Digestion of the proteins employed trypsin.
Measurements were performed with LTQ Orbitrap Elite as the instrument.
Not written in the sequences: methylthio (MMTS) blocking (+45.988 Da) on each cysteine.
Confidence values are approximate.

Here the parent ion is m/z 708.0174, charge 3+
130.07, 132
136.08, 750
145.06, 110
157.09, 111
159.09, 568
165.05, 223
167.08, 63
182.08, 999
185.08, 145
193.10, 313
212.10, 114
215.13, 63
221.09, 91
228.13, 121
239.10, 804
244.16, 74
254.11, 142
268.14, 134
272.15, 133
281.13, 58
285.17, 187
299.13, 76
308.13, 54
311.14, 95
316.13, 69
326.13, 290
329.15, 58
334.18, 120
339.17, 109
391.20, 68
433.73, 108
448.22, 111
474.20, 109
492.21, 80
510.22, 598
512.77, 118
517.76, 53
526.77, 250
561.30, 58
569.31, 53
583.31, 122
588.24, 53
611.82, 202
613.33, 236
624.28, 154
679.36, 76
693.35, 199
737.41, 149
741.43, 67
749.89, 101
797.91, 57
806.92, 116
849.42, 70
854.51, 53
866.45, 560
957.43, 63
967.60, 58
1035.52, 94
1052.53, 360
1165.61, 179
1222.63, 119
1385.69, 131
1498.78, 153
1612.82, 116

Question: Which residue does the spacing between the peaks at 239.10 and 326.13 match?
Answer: Here the gap is 87.03, a match for serine (S) with its residue mass of 87.03.

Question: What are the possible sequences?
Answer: QRPGQGLEWIGYINPSSGY
Posterior probability: 99%
Close rivals: -

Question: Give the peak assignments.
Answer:
136.08 Imm-Y
145.06 int(SG)
159.09 Imm-W
182.08 y1
212.10 int(NP)
221.09 y2-18
228.13 int(IN)
239.10 y2
268.14 b2-17
285.17 b2
308.13 y3-18
326.13 y3
329.15 int(PSSG)
334.18 int(IGY)
391.20 int(YIN)
433.73 b8(2+)
448.22 int(GYIN)
492.21 y5-18
510.22 y5
517.76 b9-18(2+)
526.77 b9(2+)
583.31 b10(2+)
611.82 b11(2+)
693.35 b12(2+)
737.41 b7
749.89 b13(2+)
797.91 b14-18(2+)
806.92 b14(2+)
849.42 b8-17
866.45 b8
957.43 y9
1052.53 b9
1165.61 b10
1222.63 b11
1385.69 b12
1498.78 b13
1612.82 b14

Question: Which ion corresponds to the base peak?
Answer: What appears at m/z 182.08 is y1, namely the last residue (Y), charge 1+.

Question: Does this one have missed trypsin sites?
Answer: None were missed.

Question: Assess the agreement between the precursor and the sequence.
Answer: By calculation the m/z is 708.0166, which means an error of +1.1 ppm.